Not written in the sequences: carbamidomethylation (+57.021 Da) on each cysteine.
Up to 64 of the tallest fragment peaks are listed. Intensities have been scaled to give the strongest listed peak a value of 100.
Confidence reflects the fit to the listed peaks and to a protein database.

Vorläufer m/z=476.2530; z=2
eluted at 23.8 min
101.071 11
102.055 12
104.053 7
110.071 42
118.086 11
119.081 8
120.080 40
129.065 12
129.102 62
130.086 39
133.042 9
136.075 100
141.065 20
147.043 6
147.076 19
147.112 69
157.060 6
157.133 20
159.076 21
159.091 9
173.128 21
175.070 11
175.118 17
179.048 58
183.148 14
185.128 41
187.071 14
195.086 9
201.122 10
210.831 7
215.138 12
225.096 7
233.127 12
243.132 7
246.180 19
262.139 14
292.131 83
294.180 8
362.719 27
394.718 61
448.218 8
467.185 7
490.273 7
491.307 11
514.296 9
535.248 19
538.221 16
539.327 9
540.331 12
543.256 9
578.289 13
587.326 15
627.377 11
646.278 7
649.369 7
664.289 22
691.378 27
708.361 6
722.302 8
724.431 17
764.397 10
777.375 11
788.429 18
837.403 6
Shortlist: {"YPLM[Oxidation]NAVK": 0.99}
Modified residues: oxidation on M4; Theoretical neutral mass: 950.4895 Da; Precursor mass error: +2.0 ppm; Intensity explained: 40%; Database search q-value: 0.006; Precursor neutral mass: 950.491 Da; Residues whose order the peaks leave open: M4-A6
Annotation: immonium M (104.053), y1-H2O (129.102), y1-NH3 (130.086), immonium Y (136.075), y1 (147.112), a2 (233.127), y2 (246.180), y7-CH4SO^2 (362.719), y7^2 (394.718), y5-CH4SO (514.296), internal PLM[Oxidation]NA (543.256), y5 (578.289), y6-CH4SO (627.377), y6 (691.378), y7-CH4SO (724.431), y7 (788.429)

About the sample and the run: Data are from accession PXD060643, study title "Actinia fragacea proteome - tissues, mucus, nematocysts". Sample from Actinia fragacea. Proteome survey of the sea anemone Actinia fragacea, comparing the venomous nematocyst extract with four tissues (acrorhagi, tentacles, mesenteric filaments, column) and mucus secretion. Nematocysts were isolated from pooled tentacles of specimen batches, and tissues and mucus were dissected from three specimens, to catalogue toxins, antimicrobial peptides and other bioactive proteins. Sample details: extract: SDT buffer protein extract, trypsin digest. The digestion used trypsin. Recorded on Q Exactive HF.